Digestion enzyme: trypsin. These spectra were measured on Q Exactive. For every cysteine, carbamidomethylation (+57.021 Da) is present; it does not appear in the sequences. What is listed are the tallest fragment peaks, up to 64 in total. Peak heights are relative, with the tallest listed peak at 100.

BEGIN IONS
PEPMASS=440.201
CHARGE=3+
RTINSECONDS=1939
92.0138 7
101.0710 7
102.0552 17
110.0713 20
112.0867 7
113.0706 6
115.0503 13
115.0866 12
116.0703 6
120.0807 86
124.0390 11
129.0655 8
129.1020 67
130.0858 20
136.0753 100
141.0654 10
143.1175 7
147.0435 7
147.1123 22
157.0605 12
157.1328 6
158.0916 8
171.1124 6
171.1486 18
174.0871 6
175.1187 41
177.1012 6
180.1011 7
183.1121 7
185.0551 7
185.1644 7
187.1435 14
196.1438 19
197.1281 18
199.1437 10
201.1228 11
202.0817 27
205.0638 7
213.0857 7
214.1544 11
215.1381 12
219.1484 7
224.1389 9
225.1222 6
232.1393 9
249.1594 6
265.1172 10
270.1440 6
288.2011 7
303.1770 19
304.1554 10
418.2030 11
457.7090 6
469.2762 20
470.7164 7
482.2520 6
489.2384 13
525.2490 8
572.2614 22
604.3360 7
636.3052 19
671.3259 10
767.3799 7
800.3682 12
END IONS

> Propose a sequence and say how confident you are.
SNLGM[Oxidation]EVMHER (firm)

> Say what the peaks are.
y1 = 175.1187, y4 = 572.2614, y5 = 671.3259, y6 = 800.3682, b2 = 202.0817, y1-NH3 = 158.0916, b2-NH3 = 185.0551, a2 = 174.0871, immonium E = 102.0552, immonium H = 110.0713, immonium R-NH3 = 112.0867

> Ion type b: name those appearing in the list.
b2.

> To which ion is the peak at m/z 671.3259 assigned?
m/z 671.3259: y5, the last 5 residues (VMHER), charge 1+.